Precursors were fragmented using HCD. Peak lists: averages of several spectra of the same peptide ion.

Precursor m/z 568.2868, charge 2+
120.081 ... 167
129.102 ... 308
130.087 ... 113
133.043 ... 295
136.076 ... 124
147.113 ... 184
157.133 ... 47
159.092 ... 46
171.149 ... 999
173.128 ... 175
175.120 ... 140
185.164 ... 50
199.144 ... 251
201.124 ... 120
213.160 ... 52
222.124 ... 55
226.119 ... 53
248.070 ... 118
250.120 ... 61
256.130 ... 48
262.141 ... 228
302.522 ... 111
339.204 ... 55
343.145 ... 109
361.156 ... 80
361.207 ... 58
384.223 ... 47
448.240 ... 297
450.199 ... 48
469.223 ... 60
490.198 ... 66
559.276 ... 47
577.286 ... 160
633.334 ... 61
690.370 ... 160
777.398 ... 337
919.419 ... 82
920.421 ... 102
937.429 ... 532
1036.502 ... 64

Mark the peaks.
147.11 y1 +K, 262.14 y2 +D, 361.21 y3 +V, 448.24 y4 +S, 577.29 y5 +E, 690.37 y6 +L, 777.40 y7 +S, 937.43 y8 +C[Carbamidomethyl], 469.22 y8²⁺, 1036.50 y9 +V, 199.14 b2 +VV, 129.10 y1-H2O, 130.09 y1-NH3, 919.42 y8-H2O, 920.42 y8-NH3, 171.15 a2, 173.13 int. SL-CO, 201.12 int. SL, 248.07 int. C[Carbamidomethyl]S, 343.15 int. C[Carbamidomethyl]SL-H2O, 361.16 int. C[Carbamidomethyl]SL, 490.20 int. C[Carbamidomethyl]SLE, 133.04 Imm-C(cam)

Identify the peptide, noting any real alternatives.
VVC[Carbamidomethyl]SLESVDK
Confidence in the match: very high
Could also be: n/a

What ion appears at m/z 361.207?
m/z 361.207 is y3: the last 3 residues (VDK), charge 1+.